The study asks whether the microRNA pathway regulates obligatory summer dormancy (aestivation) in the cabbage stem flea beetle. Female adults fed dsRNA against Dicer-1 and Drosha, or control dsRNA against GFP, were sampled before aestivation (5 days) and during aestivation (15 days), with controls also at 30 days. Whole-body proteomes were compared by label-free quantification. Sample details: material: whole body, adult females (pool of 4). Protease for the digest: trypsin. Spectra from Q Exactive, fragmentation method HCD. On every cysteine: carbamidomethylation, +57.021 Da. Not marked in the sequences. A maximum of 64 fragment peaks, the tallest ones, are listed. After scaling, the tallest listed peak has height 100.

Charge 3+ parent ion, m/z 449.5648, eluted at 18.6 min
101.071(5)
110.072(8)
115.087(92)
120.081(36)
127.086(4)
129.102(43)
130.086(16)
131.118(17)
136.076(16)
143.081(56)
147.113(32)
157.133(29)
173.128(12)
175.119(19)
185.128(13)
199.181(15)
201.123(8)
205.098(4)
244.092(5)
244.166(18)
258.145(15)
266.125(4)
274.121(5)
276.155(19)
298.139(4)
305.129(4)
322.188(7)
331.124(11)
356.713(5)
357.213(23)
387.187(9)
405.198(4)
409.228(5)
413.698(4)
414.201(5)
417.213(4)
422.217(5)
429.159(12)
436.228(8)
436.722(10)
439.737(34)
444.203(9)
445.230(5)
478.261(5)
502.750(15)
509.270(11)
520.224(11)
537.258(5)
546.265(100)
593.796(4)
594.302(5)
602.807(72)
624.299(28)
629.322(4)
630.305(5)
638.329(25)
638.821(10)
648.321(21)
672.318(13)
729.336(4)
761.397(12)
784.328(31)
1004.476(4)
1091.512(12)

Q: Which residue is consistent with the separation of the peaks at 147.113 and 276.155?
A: The peaks are 129.042 apart, matching glutamate (E) with residue mass 129.043.

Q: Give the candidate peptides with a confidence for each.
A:
1. AALSDQIKDEEK 99%

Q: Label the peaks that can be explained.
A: imm(Q) 101.071, a2 115.087, y1-H2O 129.102, y1-NH3 130.086, b2 143.081, y1 147.113, int. AL-CO 157.133, int. LS-CO 173.128, int. AL 185.128, int. LS 201.123, int. DQ 244.092, y2-H2O 258.145, y2 276.155, int. SDQ 331.124, int. IKD 357.213, y3-H2O 387.187, y3 405.198, y7-H2O²⁺ 436.228, y7-NH3²⁺ 436.722, y7²⁺ 445.230, y8²⁺ 502.750, y4 520.224, y9-H2O²⁺ 537.258, y9²⁺ 546.265, y10-H2O²⁺ 593.796, y10-NH3²⁺ 594.302, y10²⁺ 602.807, y11-H2O²⁺ 629.322, y5-H2O 630.305, y11²⁺ 638.329, y5 648.321, y6 761.397, y8 1004.476, y9 1091.512